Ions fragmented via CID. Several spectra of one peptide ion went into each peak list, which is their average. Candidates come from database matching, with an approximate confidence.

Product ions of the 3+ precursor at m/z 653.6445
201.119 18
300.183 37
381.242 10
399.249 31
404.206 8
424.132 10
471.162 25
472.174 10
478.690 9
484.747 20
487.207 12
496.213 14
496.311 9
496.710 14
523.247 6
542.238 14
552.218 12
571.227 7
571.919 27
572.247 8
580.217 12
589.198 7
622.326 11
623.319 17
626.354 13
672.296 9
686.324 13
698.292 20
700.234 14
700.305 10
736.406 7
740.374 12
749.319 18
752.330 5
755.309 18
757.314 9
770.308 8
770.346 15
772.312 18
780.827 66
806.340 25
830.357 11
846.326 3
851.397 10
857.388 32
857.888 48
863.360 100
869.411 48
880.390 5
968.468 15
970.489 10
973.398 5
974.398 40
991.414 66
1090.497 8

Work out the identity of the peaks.
404.206  y3 +EQK
749.319  y6 +DTE
806.340  y7 +G
863.360  y8 +G
991.414  y9 +Q
496.213  y9^2+
1090.497  y10 +V
780.827  y14^2+
830.357  y15^2+ +V
201.119  b2 +TV
300.183  b3 +V
399.249  b4 +V
496.311  b5 +P
740.374  b7 +ED
869.411  b8 +E
968.468  b9 +V
846.326  y8-17
973.398  y9-18
974.398  y9-17
487.207  y9-18^2+
772.312  y14-17^2+
381.242  b4-18
851.397  b8-18
471.162  internal PEDE
698.292  internal PEDEVQ
496.710  y9^2+ isotope

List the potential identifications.
1. TVVVPEDEVQGGDTEEQK | firm, 99%

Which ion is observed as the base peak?
The annotation at m/z 863.360 is y8, which stands for the last 8 residues (GGDTEEQK), charge 1+.

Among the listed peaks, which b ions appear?
b2, b3, b4, b5, b7, b8 and b9.